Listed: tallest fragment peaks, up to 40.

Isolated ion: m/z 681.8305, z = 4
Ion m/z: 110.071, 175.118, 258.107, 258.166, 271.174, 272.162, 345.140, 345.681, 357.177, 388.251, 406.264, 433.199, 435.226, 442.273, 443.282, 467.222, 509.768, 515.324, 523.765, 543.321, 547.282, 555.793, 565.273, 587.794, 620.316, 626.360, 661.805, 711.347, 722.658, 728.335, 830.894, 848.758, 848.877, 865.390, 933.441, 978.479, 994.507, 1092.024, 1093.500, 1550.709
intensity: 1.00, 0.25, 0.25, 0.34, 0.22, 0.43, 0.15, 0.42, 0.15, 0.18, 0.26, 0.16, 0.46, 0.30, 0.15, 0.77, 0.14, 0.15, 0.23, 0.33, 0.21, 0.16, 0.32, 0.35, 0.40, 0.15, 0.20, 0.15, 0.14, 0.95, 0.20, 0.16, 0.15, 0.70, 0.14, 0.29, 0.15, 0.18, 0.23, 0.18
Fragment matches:
- 110.071: Imm-H
- 175.118: y1
- 258.107: internal-QE
- 272.162: b2²⁺
- 345.140: internal-TQD
- 345.681: b3²⁺
- 357.177: internal-QDL
- 406.264: b1
- 433.199: y6²⁺
- 467.222: b5²⁺
- 515.324: a2
- 523.765: b6²⁺
- 543.321: b2
- 565.273: y4
- 587.794: b7²⁺
- 626.360: b3-CH4SO
- 661.805: y10²⁺
- 711.347: y11²⁺
- 728.335: y5
- 830.894: y13-H2O²⁺
- 865.390: y6
- 933.441: b5
- 978.479: y7
- 1093.500: y8
- 1550.709: y12
Candidates:
* [+304.2071]-THM[+15.9949]QDLQEVTQDLHYENFR (prob. 0.99)
Mods: a TMTpro tag on the N-terminus and oxidation on M3; Theoretical neutral mass: 2723.2934 Da; Precursor mass error: -0.2 ppm; Source protein: Septin-2 (SEPTIN2, Q15019); Position in protein: 282-300; Organism: Homo sapiens; Measured neutral mass: 2723.293 Da; Peptide ends: one end was not made by the enzyme; Stretches of unproven order: Q4-D5, T10-Q11, E16-F18

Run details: The sample analysed here came from Homo sapiens. The sample: run type: fraction series; material: spinal cord tissue; extract: high-pH reversed-phase peptide fraction; fraction: 57. Cleaved with trypsin. Fragmentation was carried out by HCD, with Orbitrap Astral as the instrument.